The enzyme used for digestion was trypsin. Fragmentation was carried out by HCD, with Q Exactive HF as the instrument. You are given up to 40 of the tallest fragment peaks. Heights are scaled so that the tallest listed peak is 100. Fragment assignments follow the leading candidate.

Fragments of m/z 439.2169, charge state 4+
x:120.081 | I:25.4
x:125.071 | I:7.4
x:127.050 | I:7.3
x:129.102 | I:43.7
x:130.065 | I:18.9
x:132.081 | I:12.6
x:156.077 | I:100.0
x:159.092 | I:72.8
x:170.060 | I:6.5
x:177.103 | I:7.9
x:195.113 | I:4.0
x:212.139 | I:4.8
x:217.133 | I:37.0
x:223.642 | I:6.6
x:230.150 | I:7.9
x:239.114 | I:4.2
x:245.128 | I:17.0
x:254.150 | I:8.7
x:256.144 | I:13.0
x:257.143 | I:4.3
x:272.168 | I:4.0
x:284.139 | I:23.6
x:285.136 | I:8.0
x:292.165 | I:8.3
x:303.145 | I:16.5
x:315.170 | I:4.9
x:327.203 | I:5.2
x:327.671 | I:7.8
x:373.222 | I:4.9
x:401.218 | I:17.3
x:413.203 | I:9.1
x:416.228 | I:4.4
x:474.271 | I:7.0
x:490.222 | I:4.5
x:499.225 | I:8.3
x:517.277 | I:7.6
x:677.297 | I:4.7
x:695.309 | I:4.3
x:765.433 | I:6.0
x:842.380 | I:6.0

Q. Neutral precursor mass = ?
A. Taking the proton mass 1.00728 off the m/z and then multiplying by 4 gives 1752.838 Da.

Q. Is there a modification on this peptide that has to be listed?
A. No, none to report.

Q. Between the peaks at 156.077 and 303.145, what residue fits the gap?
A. Spacing 147.068 -> phenylalanine (F), residue mass 147.068.

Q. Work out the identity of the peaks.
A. 120.081 immonium F | 156.077 y_1 | 159.092 immonium W | 212.139 b_2-H2O | 217.133 internal-PF-CO | 230.150 b_2 | 239.114 internal-HT | 245.128 internal-PF | 256.144 internal-PW-CO | 284.139 internal-PW | 285.136 y_2-H2O | 303.145 y_2 | 327.203 b_3 | 327.671 y_5++ | 373.222 internal-KPF | 413.203 y_7++ | 416.228 y_3 | 474.271 b_4 | 490.222 y_9-H2O++ | 499.225 y_9++ | 517.277 y_4

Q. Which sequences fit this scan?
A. TKPFPWGDGNHTLFH, probability 99%

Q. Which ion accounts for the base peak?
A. The peak at m/z 156.077 belongs to y_1, i.e. the last residue (H), charge 1+.

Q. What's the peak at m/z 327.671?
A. mz=327.671; ion=y_5++; description=the last 5 residues (HTLFH), charge 2+